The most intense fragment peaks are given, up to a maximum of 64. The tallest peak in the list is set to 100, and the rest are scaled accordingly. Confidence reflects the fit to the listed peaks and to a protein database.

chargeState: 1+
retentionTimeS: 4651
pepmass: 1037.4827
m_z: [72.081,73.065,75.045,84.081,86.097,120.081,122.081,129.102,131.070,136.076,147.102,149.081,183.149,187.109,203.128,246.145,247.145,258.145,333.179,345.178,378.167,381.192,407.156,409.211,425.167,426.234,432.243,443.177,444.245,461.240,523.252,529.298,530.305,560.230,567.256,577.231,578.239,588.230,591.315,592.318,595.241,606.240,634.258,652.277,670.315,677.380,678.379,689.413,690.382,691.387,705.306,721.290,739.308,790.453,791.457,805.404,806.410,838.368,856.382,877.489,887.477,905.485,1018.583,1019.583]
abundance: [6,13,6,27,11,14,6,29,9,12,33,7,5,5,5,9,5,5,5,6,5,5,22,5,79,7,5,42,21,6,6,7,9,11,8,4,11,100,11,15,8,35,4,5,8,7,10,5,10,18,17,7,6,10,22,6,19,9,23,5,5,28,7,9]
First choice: (pyro)-QETTYVSNL
Match confidence: confident, 99%
PTMs: cyclisation to pyroglutamate on the N-terminus; Calculated mass: 1036.4713 Da; Precursor error: +4.0 ppm; Explained intensity: 37%; Backbone bonds with an ion: 4 of 8; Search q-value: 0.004; Taxon: Homo sapiens; Precursor neutral mass: 1036.475 Da; Stretches of unproven order: Q1-T4, N8-L9
Peak labels:
ion	m/z
imm(V)	72.081
imm(L/I)	86.097
imm(Y)	136.076
y2	246.145
y3	333.179
b4-H2O	425.167
y4	432.243
b4	443.177
b5-H2O	588.230
b5	606.240
b6	705.306

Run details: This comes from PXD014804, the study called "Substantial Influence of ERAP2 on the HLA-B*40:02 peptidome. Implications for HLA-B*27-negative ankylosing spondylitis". Sample source (organism): Homo sapiens. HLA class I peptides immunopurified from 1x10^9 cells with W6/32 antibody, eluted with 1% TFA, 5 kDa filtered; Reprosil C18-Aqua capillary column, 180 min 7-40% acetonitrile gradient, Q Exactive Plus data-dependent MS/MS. The sample: strain: HMy2.C1R transfected with HLA-B*40:02; material: B lymphoblastoid cells; extract: HLA class I-bound peptides (W6/32 immunoaffinity, acid elution). Protease digestion: not performed. Fragmentation was carried out by HCD.